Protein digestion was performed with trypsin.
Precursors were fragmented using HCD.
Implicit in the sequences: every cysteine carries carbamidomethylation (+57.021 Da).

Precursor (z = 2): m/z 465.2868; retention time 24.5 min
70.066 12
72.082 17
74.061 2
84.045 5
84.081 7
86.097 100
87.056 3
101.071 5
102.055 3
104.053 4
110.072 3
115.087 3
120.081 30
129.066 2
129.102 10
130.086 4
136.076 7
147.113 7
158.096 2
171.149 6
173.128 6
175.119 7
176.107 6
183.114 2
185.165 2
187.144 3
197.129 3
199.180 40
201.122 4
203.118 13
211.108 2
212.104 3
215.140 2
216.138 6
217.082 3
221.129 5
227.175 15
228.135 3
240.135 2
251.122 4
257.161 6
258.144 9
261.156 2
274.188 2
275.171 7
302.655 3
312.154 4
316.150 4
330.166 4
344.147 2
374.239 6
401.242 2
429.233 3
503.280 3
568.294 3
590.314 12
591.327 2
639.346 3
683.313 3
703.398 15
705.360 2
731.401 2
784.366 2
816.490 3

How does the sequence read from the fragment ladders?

Neutral precursor mass: 928.559 Da, from m/z 465.2868 at charge 2+.

y ladder (C-terminus first), start = water + proton (19.018):
y1 147.113: +128.095 = K
y2 275.171: +128.058 = Q
y3 374.239: +99.068 = V
y4 503.280: +129.041 = E
y5 590.314: +87.034 = S
y6 703.398: +113.084 = L/I
y7 816.490: +113.092 = L/I
Subtract the last y ion from the whole peptide (MH+): 113.08 = L/I

This spectrum was matched to LLISEVQK, which has a computed mass of 928.559 Da. Note that the steps do not separate L from I.

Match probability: 0.99
Annotated peaks: immonium V 72.08 | immonium E-18 84.05 | immonium K-17 84.08 | immonium L/I 86.10 | immonium Q 101.07 | immonium E 102.06 | y1-18 129.10 | y1-17 130.09 | y1 147.11 | int. IS-28 173.13 | int. IS-18 183.11 | a2 199.18 | int. IS 201.12 | int. SE 217.08 | b2 227.18 | int. VQ 228.14 | y2-18 257.16 | y2-17 258.14 | y2 275.17 | int. ISE-18 312.15 | int. SEV 316.15 | int. ISE 330.17 | y3 374.24 | int. ISEV 429.23 | y4 503.28 | y5 590.31 | y6 703.40 | y7 816.49